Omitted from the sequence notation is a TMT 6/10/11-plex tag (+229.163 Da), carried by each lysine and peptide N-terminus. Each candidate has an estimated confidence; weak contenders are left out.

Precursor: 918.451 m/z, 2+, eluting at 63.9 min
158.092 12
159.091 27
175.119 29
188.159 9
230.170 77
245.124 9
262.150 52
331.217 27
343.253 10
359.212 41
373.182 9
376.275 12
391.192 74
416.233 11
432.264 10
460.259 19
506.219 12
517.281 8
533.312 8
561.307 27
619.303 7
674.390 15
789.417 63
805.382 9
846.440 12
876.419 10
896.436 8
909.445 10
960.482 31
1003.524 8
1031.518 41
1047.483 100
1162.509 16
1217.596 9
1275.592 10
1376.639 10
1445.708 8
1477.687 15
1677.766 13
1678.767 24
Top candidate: ETTLDGNAWLDESR
Estimated confidence: 99%
Other candidates: -
Chemical formula: C75[13C]4H123N20[15N]O29
Calculated mass: 1834.8900 Da
Cleavages seen: 13 of 13
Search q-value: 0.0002
Order taken from the database: none
Assigned peaks: 1047.48: y9; 230.17: intact tag; 391.19: y3; 789.42: b5; 262.15: y2; 359.21: b1; 1031.52: b8; 960.48: b7; 175.12: y1; 331.22: a1; 159.09: Imm-W; 561.31: b3; 460.26: b2; 1162.51: y10; 1477.69: y13; 674.39: b4; 506.22: y4; 846.44: b6; 158.09: y1-NH3; 1275.59: y11; 876.42: y7; 1376.64: y12; 432.26: a2; 909.45: precursor-H2O^2; 245.12: y2-NH3; 1217.60: b9; 805.38: y6; 373.18: y3-H2O; 1445.71: b11; 533.31: a3; 1003.52: a8; 619.30: y5

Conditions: Source organism: Drosophila melanogaster. Experimental condition: run type: fraction series; strain: w1118; material: thorax (skeletal muscle), male; mixed conditions: age 1 week and 8 weeks; fraction: 1. Protease: trypsin. Spectra from Orbitrap Fusion, fragmentation method HCD.